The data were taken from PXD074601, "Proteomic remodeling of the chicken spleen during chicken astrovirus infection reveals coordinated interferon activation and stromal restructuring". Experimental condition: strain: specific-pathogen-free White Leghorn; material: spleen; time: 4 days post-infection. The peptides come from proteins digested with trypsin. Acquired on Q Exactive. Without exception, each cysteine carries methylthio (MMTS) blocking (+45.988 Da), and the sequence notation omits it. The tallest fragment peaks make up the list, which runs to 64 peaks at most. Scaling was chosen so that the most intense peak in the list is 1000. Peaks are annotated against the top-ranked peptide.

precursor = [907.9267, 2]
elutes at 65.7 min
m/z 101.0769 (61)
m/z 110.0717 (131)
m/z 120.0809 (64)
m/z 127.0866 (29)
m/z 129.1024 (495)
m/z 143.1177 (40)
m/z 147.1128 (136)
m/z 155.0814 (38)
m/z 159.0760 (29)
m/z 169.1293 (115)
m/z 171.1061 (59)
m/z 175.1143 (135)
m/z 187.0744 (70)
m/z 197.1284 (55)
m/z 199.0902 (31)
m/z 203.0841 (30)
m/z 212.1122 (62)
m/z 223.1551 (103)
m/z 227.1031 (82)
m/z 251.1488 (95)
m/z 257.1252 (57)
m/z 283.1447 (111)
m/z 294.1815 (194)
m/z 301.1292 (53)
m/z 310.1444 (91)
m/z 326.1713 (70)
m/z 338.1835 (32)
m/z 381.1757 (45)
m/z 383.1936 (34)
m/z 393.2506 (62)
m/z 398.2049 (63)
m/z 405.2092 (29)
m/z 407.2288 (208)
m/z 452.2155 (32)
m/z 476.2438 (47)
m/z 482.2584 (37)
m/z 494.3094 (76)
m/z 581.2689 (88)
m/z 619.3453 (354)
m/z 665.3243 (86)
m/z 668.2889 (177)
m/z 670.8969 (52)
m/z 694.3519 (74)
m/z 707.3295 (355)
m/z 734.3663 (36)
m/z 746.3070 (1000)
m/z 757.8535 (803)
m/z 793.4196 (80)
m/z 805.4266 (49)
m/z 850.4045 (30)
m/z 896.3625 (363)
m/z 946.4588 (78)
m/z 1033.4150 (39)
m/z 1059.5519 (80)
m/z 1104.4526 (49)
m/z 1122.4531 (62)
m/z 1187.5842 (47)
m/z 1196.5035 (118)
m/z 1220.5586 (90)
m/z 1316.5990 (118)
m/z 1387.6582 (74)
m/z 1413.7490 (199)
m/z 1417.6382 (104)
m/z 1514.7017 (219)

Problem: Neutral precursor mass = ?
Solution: In daltons, 1813.839, from (m/z − 1.00728) × 2.

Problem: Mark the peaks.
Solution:
Imm-F: 120.0809
y1-H2O: 129.1024
y1: 147.1128
b3-H2O: 283.1447
y2: 294.1815
internal PEV: 326.1713
b4-NH3: 381.1757
y3: 393.2506
b4: 398.2049
y5: 619.3453
y6: 734.3663
y13++: 757.8535
y15++: 850.4045
b11: 1196.5035
y12: 1417.6382
y13: 1514.7017

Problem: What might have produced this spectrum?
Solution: DGKPPNVEEDDPEVFK
Estimated probability: 0.99

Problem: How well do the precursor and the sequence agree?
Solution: Compared with the calculated m/z (907.9258), the error amounts to +1.0 ppm.

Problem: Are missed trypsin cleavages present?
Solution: No missed sites.

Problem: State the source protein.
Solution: DnaJ homolog subfamily C member 8 (DNAJC8, F1ND15), residues 141 to 156.